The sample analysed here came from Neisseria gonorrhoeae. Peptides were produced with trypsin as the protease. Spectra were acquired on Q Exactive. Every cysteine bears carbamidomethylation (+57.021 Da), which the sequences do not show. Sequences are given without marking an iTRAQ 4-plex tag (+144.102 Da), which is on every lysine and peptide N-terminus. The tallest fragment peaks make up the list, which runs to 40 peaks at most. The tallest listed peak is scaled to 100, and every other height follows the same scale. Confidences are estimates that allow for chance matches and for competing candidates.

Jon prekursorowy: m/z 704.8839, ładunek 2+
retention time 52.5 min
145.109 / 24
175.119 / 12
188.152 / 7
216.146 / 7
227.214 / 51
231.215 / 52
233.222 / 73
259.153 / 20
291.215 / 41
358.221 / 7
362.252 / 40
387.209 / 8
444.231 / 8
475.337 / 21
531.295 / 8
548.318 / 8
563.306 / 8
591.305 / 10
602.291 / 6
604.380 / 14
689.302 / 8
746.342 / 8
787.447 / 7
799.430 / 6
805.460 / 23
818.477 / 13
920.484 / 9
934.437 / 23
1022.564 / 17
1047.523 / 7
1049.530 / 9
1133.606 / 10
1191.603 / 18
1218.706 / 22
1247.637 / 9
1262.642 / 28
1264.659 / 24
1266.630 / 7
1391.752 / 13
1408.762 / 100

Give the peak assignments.
| m/z | ion |
|---|---|
| 291.215 | y1 |
| 362.252 | y2 |
| 475.337 | y3 |
| 604.380 | y4 |
| 818.477 | y6 |
| 1022.564 | y8 |
| 259.153 | b1 |
| 387.209 | b2 |
| 444.231 | b3 |
| 591.305 | b4 |
| 934.437 | b7 |
| 1047.523 | b8 |
| 1133.606 | y9-NH3 |
| 689.302 | b5-NH3 |
| 563.306 | a4 |
| 1408.762 | precursor |
| 145.109 | tag ion |

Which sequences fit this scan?
NQGFDVEIAK 0.90

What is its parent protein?
ABC transporter periplasmic binding protein, amino acid (artJ_2, A0A378W3N2), residues 91 to 100 (shared; other genes: 2).

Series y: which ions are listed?
y1, y2, y3, y4, y6 and y8.